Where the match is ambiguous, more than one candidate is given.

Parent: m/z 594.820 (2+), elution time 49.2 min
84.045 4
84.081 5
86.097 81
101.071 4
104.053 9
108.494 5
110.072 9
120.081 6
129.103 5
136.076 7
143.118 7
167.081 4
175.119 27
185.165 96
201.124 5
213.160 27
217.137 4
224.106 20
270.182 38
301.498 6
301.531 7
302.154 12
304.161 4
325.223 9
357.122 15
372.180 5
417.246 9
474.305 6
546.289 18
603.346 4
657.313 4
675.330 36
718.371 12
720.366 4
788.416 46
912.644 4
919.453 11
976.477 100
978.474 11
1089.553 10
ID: VLGMIEEIER, 99%
Modifications: none; Formula: C51H89N13O17S; Calculated mass: 1187.6220 Da; Bonds covered: 9 of 9; Source protein: citrate synthase (unknown stereospecificity) (OGH68_15845, A0ABY6I728); Protein positions: 213-222; Organism: Streptomyces peucetius; Observed mass: 1187.625 Da
What each peak is:
ion	m/z
immonium E-H2O	84.05
immonium L/I	86.10
immonium M	104.05
y1	175.12
a2	185.17
b2	213.16
b3	270.18
LGM internal	302.15
y2	304.16
IEE internal	372.18
y3	417.25
y4	546.29
y5-H2O	657.31
y5	675.33
y6	788.42
y7	919.45
y8	976.48
y9	1089.55

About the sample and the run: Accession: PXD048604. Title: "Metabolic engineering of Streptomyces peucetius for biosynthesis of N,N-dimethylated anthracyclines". Sample origin: Streptomyces peucetius subsp. caesius. Cleavage enzyme: trypsin. Instrument and fragmentation method: Q Exactive HF, HCD.